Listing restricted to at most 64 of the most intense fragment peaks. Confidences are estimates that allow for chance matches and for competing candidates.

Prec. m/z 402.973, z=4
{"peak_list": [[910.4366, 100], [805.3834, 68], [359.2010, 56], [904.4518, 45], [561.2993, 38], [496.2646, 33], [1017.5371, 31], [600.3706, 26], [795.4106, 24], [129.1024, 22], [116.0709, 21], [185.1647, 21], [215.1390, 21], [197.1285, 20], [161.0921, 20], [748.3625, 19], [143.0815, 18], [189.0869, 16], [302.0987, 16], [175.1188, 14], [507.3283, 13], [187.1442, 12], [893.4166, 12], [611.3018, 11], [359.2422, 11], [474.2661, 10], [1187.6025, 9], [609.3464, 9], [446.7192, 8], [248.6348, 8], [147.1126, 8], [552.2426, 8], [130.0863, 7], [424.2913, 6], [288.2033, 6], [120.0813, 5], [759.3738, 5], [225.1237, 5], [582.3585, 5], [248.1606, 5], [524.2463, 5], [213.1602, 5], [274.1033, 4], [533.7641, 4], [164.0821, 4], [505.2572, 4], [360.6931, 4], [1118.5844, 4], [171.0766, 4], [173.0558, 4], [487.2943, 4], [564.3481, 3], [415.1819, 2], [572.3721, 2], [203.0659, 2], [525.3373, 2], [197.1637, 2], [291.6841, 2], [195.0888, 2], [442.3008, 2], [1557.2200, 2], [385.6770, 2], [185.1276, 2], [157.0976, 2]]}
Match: KVLTTGVN(+0.98)GELHPSR (very high)
Molecular formula: C69H117N21O23
Calculated monoisotopic mass: 1607.8631 Da
Bonds covered: 9 of 14
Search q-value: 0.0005
Neutral mass: 1607.863 Da
What each peak is:
- 175.1188: y1
- 248.6348: y4++
- 291.6841: b6-H2O++
- 302.0987: int(N(+0.98)GE)
- 359.2010: y3
- 360.6931: y6-H2O++
- 415.1819: int(N(+0.98)GEL)
- 424.2913: b4-H2O
- 442.3008: b4
- 446.7192: y8-H2O++
- 496.2646: y4
- 505.2572: y9++
- 525.3373: b5-H2O
- 533.7641: y10++
- 572.3721: a6
- 582.3585: b6-H2O
- 600.3706: b6
- 609.3464: y5
- 795.4106: y7
- 893.4166: y8-NH3
- 910.4366: y8

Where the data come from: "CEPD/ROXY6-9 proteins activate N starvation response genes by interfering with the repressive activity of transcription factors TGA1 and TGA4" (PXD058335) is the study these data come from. The sample under study is from Arabidopsis thaliana. The sample: strain: Col-0; material: root; treatment: biotin 150 µM, 1 h; extract: streptavidin pull-down of biotinylated proteins. Digestion of the proteins employed trypsin. Spectrometer: Q Exactive HF. Fragments with a clear isotope pattern were recalculated as singly charged ions.